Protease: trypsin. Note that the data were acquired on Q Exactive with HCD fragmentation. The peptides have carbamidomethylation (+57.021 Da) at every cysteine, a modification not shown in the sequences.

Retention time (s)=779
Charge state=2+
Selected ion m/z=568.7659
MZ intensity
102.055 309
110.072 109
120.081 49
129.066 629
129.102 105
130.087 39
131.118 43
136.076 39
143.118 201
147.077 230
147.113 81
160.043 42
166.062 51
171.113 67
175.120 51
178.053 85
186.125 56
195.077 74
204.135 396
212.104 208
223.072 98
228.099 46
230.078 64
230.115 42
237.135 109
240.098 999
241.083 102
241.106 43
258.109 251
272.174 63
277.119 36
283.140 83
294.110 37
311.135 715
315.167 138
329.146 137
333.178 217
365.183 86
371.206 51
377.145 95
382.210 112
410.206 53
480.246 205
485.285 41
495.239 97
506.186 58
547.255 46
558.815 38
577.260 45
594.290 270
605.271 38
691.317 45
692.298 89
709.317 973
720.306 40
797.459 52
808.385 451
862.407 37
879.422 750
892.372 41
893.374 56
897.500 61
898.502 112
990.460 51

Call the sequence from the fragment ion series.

The precursor sits at m/z 568.7659 with charge 2+, so the neutral mass is 1135.517 Da.

y ladder, starting at 19.018 for water plus a proton, read from the C-terminus:
y1 147.113: +128.095 = K
y2 204.135: +57.022 = G
y3 333.178: +129.043 = E
y4 480.246: +147.068 = F
y5 594.290: +114.044 = N
y6 709.317: +115.027 = D
y7 808.385: +99.068 = V
y8 879.422: +71.037 = A
End of the y ladder to MH+: 257.10 = a gap consistent with A + W, or C(+57.02) + P, or E + Q

b ladder as read from the N-terminus, with a proton (1.007) as the base:
b2 258.109: +257.102 = a gap consistent with A + W, or C(+57.02) + P, or E + Q
b3 329.146: +71.037 = A

Reading, N- to C-terminus: <257.102>AVDNFEGK (unresolved stretches are given as masses).

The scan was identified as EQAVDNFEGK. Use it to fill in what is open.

257.102 Da is EQ, whose residues add up to 257.101.
Its calculated mass is 1135.515 Da, and the precursor gives 1135.517.

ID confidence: almost certain, 99%
Explained peaks: a1 (102.055), imm F (120.081), y1-H2O (129.102), y1-NH3 (130.087), internal-AV-CO (143.118), y1 (147.113), internal-AV (171.113), y2-H2O (186.125), y2 (204.135), internal-DN (230.078), a2 (230.115), b2-H2O (240.098), b2-NH3 (241.083), b2 (258.109), internal-FE (277.119), b3-H2O (311.135), y3-H2O (315.167), b3 (329.146), y3 (333.178), internal-DNF (377.145), b4-H2O (410.206), y4 (480.246), y9-H2O++ (495.239), internal-DNFE (506.186), y5-NH3 (577.260), y5 (594.290), y6 (709.317), y7 (808.385), y8 (879.422), y9-NH3 (990.460)